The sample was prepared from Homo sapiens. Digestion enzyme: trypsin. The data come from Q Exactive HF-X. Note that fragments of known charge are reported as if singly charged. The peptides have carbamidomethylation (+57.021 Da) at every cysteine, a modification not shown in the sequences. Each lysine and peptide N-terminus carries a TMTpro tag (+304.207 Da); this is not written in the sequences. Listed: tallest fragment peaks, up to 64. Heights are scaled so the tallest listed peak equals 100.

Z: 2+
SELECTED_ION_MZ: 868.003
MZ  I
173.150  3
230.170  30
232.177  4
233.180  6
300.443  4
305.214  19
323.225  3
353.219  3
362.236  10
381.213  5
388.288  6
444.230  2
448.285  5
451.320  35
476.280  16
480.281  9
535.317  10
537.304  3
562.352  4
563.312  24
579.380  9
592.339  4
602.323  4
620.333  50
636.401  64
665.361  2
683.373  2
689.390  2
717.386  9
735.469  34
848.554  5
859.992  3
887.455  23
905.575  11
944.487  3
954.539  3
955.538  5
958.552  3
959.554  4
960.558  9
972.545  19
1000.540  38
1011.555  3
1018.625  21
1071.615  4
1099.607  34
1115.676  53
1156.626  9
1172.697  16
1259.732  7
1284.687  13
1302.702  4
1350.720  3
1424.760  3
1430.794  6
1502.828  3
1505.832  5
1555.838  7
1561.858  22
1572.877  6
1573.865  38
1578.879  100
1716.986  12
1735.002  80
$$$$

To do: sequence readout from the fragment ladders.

Taking the precursor at m/z 868.003 with its charge of 2+, we get a neutral mass of 1733.991 Da.

y series read C-terminus first; origin at water plus a proton (19.018):
y1 451.320: +432.302 = K(+304.21)
y2 579.380: +128.060 = Q
y3 636.401: +57.021 = G
y4 735.469: +99.068 = V
y5 848.554: +113.085 = L/I
y6 905.575: +57.021 = G
y7 1018.625: +113.050 = P(+15.99)
y8 1115.676: +97.051 = P
y9 1172.697: +57.021 = G
y10 1259.732: +87.035 = S
Interval from the last y ion to the full peptide (MH+): 475.27 = possibly G + N, after taking off the terminal +304.21

Here is the b series, read from the N-terminus and starting from a proton (1.007):
b1 362.236: +361.229 = G with the terminal +304.21
b2 476.280: +114.044 = N
b3 563.312: +87.032 = S
b4 620.333: +57.021 = G
b5 717.386: +97.053 = P
b? 887.455: +170.069 = unidentified residues
b? 1000.540: +113.085 = L/I
b? 1099.607: +99.067 = V
b? 1156.626: +57.019 = G
b? 1284.687: +128.061 = Q
Beyond the last b ion, up to the whole peptide (MH+, less water): 432.30 = K(+304.21)

Peptide: GNSGPP(+15.99)GIVGQK | calculated mass: 1733.992 Da. The steps do not tell L from I, so the letters chosen there are not shown by the ladders.

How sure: probable, 90%
Fragment matches: 451.32 y1, 579.38 y2, 636.40 y3, 735.47 y4, 848.55 y5, 905.58 y6, 1018.63 y7, 1115.68 y8, 1172.70 y9, 1259.73 y10, 362.24 b1, 476.28 b2, 563.31 b3, 620.33 b4, 717.39 b5, 887.46 b7, 1000.54 b8, 1099.61 b9, 1156.63 b10, 1284.69 b11, 562.35 y2-NH3, 602.32 b4-H2O, 448.29 a2, 535.32 a3, 592.34 a4, 689.39 a5, 972.55 a8, 1071.62 a9, 1735.00 parent, 381.21 int. PP(+15.99)GI, 480.28 int. PP(+15.99)GIV, 537.30 int. PP(+15.99)GIVG, 305.21 intact tag